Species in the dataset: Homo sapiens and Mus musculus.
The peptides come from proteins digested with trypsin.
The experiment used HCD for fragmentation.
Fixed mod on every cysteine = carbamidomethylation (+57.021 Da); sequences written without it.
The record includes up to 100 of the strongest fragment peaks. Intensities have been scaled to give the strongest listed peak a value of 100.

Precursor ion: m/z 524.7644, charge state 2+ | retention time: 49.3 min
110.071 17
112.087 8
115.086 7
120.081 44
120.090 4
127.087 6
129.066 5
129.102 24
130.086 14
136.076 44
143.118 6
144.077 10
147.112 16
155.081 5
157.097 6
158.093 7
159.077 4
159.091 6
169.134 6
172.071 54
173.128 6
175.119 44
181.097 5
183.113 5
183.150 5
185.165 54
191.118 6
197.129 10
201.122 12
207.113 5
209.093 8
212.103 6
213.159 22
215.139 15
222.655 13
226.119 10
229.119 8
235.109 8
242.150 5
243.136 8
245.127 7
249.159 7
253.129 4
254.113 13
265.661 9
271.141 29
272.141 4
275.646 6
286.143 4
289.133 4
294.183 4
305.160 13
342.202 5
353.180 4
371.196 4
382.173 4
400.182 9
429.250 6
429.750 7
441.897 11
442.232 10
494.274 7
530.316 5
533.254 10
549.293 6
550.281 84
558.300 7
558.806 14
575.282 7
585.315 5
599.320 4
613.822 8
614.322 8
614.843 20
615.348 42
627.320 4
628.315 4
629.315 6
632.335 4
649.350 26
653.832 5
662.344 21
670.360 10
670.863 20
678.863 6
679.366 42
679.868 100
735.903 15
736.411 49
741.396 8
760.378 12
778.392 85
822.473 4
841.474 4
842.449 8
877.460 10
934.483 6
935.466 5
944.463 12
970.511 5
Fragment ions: 175.119 is y1 +R | 550.281 is y4 +PFM | 275.646 is y4^2 | 649.350 is y5 +V | 778.392 is y6 +E | 877.460 is y7 +V | 934.483 is y8 +G | 172.071 is b2 +NG | 271.141 is b3 +V | 400.182 is b4 +E | 158.093 is y1-17 | 289.133 is y2-17 | 533.254 is y4-17 | 760.378 is y6-18 | 253.129 is b3-18 | 254.113 is b3-17 | 382.173 is b4-18 | 144.077 is a2 | 286.143 is internal GVE | 112.087 is immonium R-17 | 120.081 is immonium F
Ranking:
1. NGVEVPFMR (confident)
Calculated monoisotopic mass: 1047.5172 Da
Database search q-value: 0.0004
Observed mass: 1047.514 Da
Order not fixed by the main ion series: P6-M8